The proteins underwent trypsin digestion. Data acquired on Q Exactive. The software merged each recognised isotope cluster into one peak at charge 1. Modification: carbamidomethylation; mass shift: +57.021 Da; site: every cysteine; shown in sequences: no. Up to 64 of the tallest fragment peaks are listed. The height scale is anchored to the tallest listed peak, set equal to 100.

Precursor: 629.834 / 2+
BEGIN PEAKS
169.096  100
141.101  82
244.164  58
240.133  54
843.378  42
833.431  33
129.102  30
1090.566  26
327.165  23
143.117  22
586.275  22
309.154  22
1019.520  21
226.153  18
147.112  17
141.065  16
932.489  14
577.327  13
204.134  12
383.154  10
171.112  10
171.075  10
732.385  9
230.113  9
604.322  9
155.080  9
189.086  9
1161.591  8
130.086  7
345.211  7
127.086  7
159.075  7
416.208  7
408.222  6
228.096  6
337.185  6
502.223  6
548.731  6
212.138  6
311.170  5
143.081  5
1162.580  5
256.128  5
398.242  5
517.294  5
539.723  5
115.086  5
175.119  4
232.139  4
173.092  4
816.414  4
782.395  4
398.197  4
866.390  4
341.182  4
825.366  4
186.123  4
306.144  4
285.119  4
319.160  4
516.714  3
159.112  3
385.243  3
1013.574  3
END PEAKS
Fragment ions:
ion	m/z
internal AA-CO	115.086
y1-H2O	129.102
y1-NH3	130.086
internal AS-H2O	141.065
a2	141.101
internal AA	143.081
y1	147.112
internal TA-H2O	155.080
internal AS	159.075
b2	169.096
internal ST-H2O	171.075
internal TA	173.092
internal ST	189.086
a3	212.138
y2-H2O	226.153
internal TQ	230.113
b3	240.133
y2	244.164
b4-H2O	309.154
b4	327.165
y3	345.211
b5-H2O	408.222
internal SVTQ	416.208
y5	517.294
y6	604.322
y7	732.385
y8	833.431
y10	1019.520
y11	1090.566
Assignment: PAASVTQSTATPK
Posterior probability: 99%
Modified residues: none
Formula: C53H91N15O20
Matched intensity: 69%
Cleavages seen: 10 of 12
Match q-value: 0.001
Residues the ladder does not order: P1-A2, T9-A10